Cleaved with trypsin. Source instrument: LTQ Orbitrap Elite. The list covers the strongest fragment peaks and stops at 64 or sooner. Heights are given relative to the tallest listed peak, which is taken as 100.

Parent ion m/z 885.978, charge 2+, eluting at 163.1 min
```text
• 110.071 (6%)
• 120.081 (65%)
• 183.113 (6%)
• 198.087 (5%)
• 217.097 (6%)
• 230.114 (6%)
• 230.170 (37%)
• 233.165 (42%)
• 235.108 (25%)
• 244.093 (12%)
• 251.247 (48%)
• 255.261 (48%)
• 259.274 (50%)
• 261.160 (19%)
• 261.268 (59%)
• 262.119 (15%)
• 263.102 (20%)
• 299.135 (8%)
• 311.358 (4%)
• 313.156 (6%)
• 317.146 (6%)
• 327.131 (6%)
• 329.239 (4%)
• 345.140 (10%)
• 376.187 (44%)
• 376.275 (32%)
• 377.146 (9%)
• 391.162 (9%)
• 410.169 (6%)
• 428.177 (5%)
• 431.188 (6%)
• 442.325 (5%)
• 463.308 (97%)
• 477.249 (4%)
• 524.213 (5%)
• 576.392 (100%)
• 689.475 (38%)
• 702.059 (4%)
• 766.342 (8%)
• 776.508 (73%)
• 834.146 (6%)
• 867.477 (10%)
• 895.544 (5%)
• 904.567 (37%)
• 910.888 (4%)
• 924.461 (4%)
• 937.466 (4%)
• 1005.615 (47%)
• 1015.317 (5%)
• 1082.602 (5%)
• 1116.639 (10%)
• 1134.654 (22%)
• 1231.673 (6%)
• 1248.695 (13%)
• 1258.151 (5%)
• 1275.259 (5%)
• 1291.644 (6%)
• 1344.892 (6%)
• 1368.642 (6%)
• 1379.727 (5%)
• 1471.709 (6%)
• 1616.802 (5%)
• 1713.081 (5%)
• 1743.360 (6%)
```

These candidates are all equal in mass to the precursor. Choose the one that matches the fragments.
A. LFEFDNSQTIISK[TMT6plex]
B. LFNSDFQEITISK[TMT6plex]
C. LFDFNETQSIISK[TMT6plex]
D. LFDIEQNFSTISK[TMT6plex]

C

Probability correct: 99%
Fragment annotation:
y1 +K[TMT6plex] 376.275
y2 +S 463.308
y3 +I 576.392
y4 +I 689.475
y5 +S 776.508
y6 +Q 904.567
y7 +T 1005.615
y8 +E 1134.654
y9 +N 1248.695
b2 +LF 261.160
b3 +D 376.187
b6 +FNE 766.342
y8-H2O 1116.639
y9-NH3 1231.673
a2 233.165
TQ internal 230.114
FD-CO internal 235.108
NE internal 244.093
FN internal 262.119
FD internal 263.102
TQS-H2O internal 299.135
TQS internal 317.146
NET-H2O internal 327.131
NET internal 345.140
DFN internal 377.146
FNE internal 391.162
FDF internal 410.169
FDFN internal 524.213
F immonium 120.081
whole tag 230.170